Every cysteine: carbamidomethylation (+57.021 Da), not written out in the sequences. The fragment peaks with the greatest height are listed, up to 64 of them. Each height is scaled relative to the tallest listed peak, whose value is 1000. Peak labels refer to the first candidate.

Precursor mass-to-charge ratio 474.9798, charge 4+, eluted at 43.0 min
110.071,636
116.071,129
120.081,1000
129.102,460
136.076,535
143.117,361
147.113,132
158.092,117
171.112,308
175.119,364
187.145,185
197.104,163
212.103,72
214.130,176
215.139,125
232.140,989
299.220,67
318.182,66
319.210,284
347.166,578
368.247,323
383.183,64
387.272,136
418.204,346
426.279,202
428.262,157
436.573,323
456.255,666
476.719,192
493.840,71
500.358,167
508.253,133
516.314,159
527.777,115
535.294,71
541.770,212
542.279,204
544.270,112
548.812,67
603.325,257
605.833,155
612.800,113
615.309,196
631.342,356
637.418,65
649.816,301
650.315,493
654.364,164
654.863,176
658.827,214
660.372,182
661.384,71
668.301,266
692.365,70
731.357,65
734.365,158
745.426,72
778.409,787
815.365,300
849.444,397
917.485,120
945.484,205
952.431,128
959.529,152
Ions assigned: H immonium = 110.071, F immonium = 120.081, Y immonium = 136.076, y1-NH3 = 158.092, y1 = 175.119, b2-NH3 = 197.104, b2 = 214.130, y2 = 232.140, a3 = 299.220, y3 = 347.166, y4 = 418.204, a4 = 428.262, b4 = 456.255, y8++ = 476.719, b9++ = 541.770, b5 = 603.325, b10++ = 615.309, b11-H2O++ = 649.816, b11-NH3++ = 650.315, b11++ = 658.827, y6 = 668.301, b12-H2O++ = 731.357, y7 = 815.365, a8 = 917.485, b8 = 945.484, y8 = 952.431
Hits:
1. GRIEFENVHFSYADGR, probability 99%
Elemental formula: C84H121N25O26
Theoretical neutral mass: 1895.8915 Da
Bonds covered: 11 of 15
Stretches of unproven order: G1-R2, I3-E4, E6-V8

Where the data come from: The sample was obtained from Homo sapiens. Enzyme used for proteolysis: trypsin. Fragmentation | HCD.